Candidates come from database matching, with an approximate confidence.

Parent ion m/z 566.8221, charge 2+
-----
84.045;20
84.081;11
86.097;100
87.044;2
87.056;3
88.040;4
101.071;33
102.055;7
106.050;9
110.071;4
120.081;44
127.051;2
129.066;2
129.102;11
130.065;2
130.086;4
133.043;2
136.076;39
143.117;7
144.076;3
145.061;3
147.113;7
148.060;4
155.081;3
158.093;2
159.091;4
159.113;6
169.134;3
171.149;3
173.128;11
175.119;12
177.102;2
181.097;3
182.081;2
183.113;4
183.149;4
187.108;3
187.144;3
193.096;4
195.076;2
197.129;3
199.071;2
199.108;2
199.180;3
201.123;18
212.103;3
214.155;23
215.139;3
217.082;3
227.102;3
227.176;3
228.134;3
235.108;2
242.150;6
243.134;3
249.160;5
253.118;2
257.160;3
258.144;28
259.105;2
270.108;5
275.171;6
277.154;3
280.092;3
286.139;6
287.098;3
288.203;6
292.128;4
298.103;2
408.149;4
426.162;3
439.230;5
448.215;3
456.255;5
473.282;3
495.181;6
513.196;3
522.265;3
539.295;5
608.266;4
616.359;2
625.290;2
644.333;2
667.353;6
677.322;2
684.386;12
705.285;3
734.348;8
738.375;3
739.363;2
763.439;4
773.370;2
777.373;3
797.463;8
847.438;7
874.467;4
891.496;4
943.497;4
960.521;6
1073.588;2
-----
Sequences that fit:
1) (cam)-ALQFLEVQK: 35%
2) (cam)-ALQFLEQVK: 10%
3) another sequence or form: 55%
The order of two neighbouring residues is in doubt.
Observed mass: 1131.630 Da
Peaks accounted for, taking the likeliest candidate: 84.045 (immonium E-H2O), 84.081 (immonium K-NH3), 86.097 (immonium L/I), 101.071 (a(1)), 102.055 (immonium E), 120.081 (immonium F), 129.066 (b(1)), 129.102 (y(1)-H2O), 130.086 (y(1)-NH3), 147.113 (y(1)), 214.155 (a(2)), 242.150 (b(2)), 257.160 (y(2)-H2O), 258.144 (y(2)-NH3), 275.171 (y(2)), 616.359 (y(5)), 763.439 (y(6)), 874.467 (y(7)-NH3), 891.496 (y(7))

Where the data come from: Proteins were cut into peptides with trypsin. Fragmentation was carried out by HCD, with Q Exactive as the instrument.